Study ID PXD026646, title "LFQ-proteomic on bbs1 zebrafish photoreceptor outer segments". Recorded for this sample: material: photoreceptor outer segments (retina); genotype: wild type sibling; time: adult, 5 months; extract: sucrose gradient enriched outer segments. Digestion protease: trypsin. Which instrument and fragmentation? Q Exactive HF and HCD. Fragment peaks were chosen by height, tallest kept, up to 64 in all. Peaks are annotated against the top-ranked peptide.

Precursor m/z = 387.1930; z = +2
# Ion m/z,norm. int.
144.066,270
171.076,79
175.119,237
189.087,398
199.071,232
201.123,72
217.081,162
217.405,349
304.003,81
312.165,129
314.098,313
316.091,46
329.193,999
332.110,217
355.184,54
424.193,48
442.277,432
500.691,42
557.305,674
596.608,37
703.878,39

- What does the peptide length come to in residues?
  It has 7 residues.

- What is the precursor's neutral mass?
  772.371 Da. Working: subtract the proton mass 1.00728 from the m/z, then multiply by 2.

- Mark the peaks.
  y3 at 329.193; y5 at 557.305; y4 at 442.277; a2 at 189.087; b3-H2O at 314.098; y1 at 175.119; b2-H2O at 199.071; b3 at 332.110; b2 at 217.081; y3-NH3 at 312.165

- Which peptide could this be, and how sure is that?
  DTDIPGR (0.90)

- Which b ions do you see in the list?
  b2 and b3.

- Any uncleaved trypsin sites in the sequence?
  It has none.

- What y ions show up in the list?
  y1, y3, y4 and y5.

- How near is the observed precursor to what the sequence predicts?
  m/z (calc) = 387.1930; error = -0.1 ppm.